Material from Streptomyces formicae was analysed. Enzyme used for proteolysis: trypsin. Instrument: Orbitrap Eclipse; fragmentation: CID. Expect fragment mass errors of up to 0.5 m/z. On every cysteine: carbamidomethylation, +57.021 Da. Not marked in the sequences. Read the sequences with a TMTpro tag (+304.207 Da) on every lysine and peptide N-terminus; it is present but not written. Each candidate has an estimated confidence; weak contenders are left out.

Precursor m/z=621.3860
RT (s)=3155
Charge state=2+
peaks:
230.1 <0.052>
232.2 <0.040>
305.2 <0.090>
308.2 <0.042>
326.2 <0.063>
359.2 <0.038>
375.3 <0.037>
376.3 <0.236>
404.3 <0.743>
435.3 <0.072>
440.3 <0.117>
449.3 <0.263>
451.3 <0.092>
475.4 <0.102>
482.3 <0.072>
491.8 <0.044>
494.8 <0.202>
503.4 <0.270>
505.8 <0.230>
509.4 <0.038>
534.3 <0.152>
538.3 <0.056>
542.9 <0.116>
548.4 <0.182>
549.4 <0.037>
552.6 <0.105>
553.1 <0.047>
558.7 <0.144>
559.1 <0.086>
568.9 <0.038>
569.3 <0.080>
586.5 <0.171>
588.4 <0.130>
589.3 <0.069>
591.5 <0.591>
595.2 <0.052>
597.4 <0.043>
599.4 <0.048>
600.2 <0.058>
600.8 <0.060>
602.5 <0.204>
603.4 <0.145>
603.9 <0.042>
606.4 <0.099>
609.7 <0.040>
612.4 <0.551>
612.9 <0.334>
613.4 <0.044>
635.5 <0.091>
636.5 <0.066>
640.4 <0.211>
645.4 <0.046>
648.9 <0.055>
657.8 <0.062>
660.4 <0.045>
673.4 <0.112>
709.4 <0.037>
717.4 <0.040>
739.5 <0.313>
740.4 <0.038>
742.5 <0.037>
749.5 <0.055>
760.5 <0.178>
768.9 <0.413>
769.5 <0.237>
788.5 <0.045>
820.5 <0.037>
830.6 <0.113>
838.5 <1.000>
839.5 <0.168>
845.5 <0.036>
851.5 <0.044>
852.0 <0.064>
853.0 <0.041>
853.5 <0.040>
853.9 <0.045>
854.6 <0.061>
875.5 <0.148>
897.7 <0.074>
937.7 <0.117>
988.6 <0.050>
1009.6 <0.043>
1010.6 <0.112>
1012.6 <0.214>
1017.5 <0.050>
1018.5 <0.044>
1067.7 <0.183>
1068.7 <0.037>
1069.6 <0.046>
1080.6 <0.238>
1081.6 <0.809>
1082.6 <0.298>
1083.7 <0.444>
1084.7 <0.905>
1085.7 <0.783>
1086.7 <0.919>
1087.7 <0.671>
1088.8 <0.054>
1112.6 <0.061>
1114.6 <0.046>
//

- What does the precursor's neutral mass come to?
  That works out to 1240.757 Da: (m/z − 1.00728) × 2.

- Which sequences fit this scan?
  - VVVASHLGR: secure

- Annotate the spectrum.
  y8 = 838.5, b1 = 404.3, p-H2O++ = 612.4, y7 = 739.5, b2 = 503.4, b6++ = 449.3, a1 = 376.3, b7++ = 505.8, y6 = 640.4, b3 = 602.5, b8 = 1067.7, b5 = 760.5, y8 iso1 = 839.5, b8++ = 534.3, b7 = 1010.6, b4 = 673.4, a2 = 475.4, y5 = 569.3, b6 = 897.7, y4 = 482.3, y2 = 232.2, y7 iso1 = 740.4, b8 iso1 = 1068.7, y8-H2O = 820.5, b5-H2O = 742.5

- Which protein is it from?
  Phosphoglycerate kinase (pgk, A0ABY3WSF7), residues 55 to 63.

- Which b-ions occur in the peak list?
  b1, b2, b3, b4, b5, b6, b7 and b8.